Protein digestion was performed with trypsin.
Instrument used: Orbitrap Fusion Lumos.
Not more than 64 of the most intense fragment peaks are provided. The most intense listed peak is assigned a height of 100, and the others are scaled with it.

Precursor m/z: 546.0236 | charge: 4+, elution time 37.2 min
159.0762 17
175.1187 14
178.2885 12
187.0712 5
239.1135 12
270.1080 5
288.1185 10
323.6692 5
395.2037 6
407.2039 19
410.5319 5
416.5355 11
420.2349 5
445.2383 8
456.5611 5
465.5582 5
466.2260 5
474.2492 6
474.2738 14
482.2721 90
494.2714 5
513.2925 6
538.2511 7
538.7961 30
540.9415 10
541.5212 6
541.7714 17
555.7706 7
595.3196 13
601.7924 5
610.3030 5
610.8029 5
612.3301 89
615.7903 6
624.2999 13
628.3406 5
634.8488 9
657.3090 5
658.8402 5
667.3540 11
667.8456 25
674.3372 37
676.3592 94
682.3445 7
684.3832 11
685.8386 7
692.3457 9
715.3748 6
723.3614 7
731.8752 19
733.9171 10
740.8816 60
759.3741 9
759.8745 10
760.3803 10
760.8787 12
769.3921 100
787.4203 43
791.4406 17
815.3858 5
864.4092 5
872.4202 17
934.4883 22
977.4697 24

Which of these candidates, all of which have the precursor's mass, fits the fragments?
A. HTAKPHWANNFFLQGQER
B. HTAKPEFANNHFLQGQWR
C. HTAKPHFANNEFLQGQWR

The peptide is HTAKPEFANNHFLQGQWR (B). A count of matched b and y ions gives 3 for A, 12 for B and 9 for C.

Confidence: very strong, 99%
Marked peaks: y1 175.1187; b2 239.1135; b6-H2O^2 323.6692; b11^3 416.5355; b4-H2O 420.2349; b12^3 465.5582; prec-H2O^4 541.5212; prec-NH3^4 541.7714; b10^2 555.7706; b11-NH3^2 615.7903; b11^2 624.2999; y5-NH3 657.3090; y5 674.3372; y11^2 685.8386; y12^2 759.3741; y12^2 M+1 759.8745; y12^2 M+2 760.3803; y12^2 M+3 760.8787; y6 787.4203; y13-NH3^2 815.3858; y14^2 872.4202; y7 934.4883